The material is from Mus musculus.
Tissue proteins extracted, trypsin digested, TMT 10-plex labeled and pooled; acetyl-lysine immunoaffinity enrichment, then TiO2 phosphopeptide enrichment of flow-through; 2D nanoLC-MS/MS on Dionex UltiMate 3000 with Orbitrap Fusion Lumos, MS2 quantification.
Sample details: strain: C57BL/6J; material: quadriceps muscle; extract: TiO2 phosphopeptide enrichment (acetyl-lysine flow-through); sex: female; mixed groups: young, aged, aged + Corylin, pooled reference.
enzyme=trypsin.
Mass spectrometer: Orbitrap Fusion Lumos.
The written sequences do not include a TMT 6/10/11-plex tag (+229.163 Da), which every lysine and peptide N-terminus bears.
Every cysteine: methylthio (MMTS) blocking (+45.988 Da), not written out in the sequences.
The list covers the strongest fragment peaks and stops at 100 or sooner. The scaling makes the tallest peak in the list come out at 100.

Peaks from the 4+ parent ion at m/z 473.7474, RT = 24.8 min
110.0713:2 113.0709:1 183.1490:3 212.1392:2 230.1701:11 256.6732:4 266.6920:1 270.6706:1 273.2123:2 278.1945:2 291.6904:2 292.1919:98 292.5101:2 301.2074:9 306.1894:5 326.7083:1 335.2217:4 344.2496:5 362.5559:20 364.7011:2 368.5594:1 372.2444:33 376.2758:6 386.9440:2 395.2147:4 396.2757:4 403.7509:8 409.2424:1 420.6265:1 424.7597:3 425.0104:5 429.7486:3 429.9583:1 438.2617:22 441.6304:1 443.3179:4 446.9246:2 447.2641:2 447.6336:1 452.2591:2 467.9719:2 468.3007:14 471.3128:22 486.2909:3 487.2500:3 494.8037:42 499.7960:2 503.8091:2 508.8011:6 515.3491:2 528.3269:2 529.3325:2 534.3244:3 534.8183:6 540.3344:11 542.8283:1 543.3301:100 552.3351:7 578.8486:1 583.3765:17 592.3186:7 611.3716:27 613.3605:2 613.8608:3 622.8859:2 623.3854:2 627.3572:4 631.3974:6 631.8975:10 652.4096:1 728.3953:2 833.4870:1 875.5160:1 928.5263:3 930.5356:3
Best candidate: AAVS[+79.9663]APLS[+79.9663]HHRK (prob. 99%)
Precursor error: -1.7 ppm | Explained intensity: 54% | Protein match: Histidine-rich calcium-binding protein (Hrc, Q9WVE4) | Position in protein: 588-599 | Protein's organism: Mus musculus | Neutral mass: 1890.960 Da
Ions assigned:
- 110.0713: imm H
- 230.1701: cleaved tag
- 266.6920: y(2)++
- 273.2123: a(1)+
- 301.2074: b(1)+
- 326.7083: y(3)-NH3++
- 335.2217: y(3)++
- 344.2496: a(2)+
- 372.2444: b(2)+
- 376.2758: y(1)+
- 395.2147: y(7)+++
- 403.7509: y(4)++
- 438.2617: y(5)-H3PO4++
- 443.3179: a(3)+
- 471.3128: b(3)+
- 487.2500: y(5)++
- 494.8037: y(6)-H3PO4++
- 515.3491: y(2)-NH3+
- 540.3344: b(4)-H3PO4+
- 543.3301: y(7)-H3PO4++
- 578.8486: y(8)-H3PO4++
- 592.3186: y(7)++
- 611.3716: b(5)-H3PO4+
- 652.4096: y(3)-NH3+
- 875.5160: y(5)-H3PO4+